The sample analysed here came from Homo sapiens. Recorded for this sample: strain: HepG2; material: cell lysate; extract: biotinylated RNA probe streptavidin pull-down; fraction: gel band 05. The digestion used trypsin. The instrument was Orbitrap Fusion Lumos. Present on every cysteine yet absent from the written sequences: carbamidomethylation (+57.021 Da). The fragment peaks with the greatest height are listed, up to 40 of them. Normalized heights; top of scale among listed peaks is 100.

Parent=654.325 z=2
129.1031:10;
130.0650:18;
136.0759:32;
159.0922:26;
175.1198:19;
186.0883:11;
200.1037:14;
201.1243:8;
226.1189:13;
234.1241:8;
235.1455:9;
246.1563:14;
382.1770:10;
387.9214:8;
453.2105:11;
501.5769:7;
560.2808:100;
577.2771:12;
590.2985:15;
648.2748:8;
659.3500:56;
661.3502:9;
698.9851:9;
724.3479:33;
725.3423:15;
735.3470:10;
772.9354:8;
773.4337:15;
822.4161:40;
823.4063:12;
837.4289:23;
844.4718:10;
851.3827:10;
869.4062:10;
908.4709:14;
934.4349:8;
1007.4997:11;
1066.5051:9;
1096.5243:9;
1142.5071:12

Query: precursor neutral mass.
That works out to 1306.635 Da: (m/z − 1.00728) × 2.

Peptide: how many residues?
12 residues.

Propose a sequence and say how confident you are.
EAAQAIFPSM(+15.99)AR, probability 99%

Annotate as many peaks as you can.
y6 at 724.3479 | y7 at 837.4289 | y1 at 175.1198 | y7-CH4SO at 773.4337 | y8 at 908.4709 | y2 at 246.1563 | y5 at 577.2771 | b5-H2O at 453.2105 | b4-H2O at 382.1770 | y8-CH4SO at 844.4718

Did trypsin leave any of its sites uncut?
There are none.